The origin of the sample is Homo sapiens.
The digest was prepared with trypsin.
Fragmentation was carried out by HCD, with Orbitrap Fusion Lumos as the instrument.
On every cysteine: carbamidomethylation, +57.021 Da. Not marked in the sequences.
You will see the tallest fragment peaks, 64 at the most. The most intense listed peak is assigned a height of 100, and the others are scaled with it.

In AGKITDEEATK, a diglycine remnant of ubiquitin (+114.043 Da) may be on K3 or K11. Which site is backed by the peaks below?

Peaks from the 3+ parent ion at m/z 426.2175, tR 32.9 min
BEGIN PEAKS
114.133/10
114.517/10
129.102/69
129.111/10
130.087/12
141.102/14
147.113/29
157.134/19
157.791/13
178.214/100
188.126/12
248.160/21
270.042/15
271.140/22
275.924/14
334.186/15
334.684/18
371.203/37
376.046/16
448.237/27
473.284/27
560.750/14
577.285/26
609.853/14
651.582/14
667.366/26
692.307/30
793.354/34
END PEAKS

It is K3, and not K11, that fits b3 at 371.203, y6 at 692.307 and y7 at 793.354. The modification lies on K3, hence AGK[+114.0429]ITDEEATK.

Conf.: 99%
Assignments: 147.113 y1; 248.160 y2; 448.237 y4; 577.285 y5; 692.307 y6; 793.354 y7; 371.203 b3; 129.102 y1-H2O; 130.087 y1-NH3